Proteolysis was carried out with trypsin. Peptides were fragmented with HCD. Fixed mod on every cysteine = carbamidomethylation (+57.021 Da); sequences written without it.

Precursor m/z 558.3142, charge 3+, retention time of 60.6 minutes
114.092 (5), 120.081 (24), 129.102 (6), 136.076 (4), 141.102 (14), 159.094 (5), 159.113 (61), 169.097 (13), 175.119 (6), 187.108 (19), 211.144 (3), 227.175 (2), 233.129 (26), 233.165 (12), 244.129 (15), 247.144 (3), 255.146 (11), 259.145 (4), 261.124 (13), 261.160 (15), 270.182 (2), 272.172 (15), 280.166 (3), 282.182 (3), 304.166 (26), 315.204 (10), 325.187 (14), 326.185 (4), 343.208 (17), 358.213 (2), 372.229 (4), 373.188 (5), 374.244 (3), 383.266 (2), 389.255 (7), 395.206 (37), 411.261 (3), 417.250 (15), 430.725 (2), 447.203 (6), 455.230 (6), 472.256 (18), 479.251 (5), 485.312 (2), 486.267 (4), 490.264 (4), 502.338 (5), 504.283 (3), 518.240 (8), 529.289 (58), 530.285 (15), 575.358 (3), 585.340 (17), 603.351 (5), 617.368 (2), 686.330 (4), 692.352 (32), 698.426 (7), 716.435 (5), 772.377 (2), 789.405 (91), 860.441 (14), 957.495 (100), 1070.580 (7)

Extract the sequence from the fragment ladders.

A neutral mass of 1671.921 Da follows from the precursor at m/z 558.3142 with charge 3+.

y ladder (C-terminus first), start = water + proton (19.018):
y1 175.119: +156.101 = R
y2 272.172: +97.053 = P
y3 343.208: +71.036 = A
y4 529.289: +186.081 = W
y5 692.352: +163.063 = Y
y6 789.405: +97.053 = P
y7 860.441: +71.036 = A
y8 957.495: +97.054 = P
y9 1070.580: +113.085 = L/I
Last y ion to MH+: 602.35 = a stretch that the mass alone does not identify

b ladder (N-terminus first), start = proton (1.007):
b2 187.108: +186.101 = possibly S + V (order not shown)
b3 244.129: +57.021 = G
b5 490.264: +246.135 = possibly F + V (order not shown)
b6 603.351: +113.087 = L/I
b7 716.435: +113.084 = L/I

The steps fix [186.101]G[246.135]LLPAPYWAPR, where a mass stands for residues that they leave open. L is written for L/I.

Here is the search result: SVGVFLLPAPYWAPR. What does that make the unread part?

186.101: SV, 186.100 by calculation
246.135: VF, 246.137 by calculation
Total: 1671.914 Da calculated, 1671.921 Da from the precursor.

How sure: confident
Marked peaks:
175.119 → y1 +R
272.172 → y2 +P
343.208 → y3 +A
529.289 → y4 +W
692.352 → y5 +Y
789.405 → y6 +P
395.206 → y6++
860.441 → y7 +A
430.725 → y7++
957.495 → y8 +P
479.251 → y8++
1070.580 → y9 +L
187.108 → b2 +SV
244.129 → b3 +G
490.264 → b5 +VF
603.351 → b6 +L
716.435 → b7 +L
255.146 → y2-NH3
326.185 → y3-NH3
772.377 → y6-NH3
169.097 → b2-H2O
325.187 → b4-H2O
472.256 → b5-H2O
585.340 → b6-H2O
698.426 → b7-H2O
159.113 → a2
575.358 → a6
211.144 → int(LP)
227.175 → int(LL)
233.129 → int(PY-CO)
233.165 → int(FL-CO)
247.144 → int(VF)
261.124 → int(PY)
261.160 → int(FL)
282.182 → int(LPA)
304.166 → int(GVF)
374.244 → int(FLL)
417.250 → int(GVFL)
447.203 → int(PYW)
518.240 → int(APYW)
686.330 → int(PAPYWA)
120.081 → imm. F
136.076 → imm. Y
159.094 → imm. W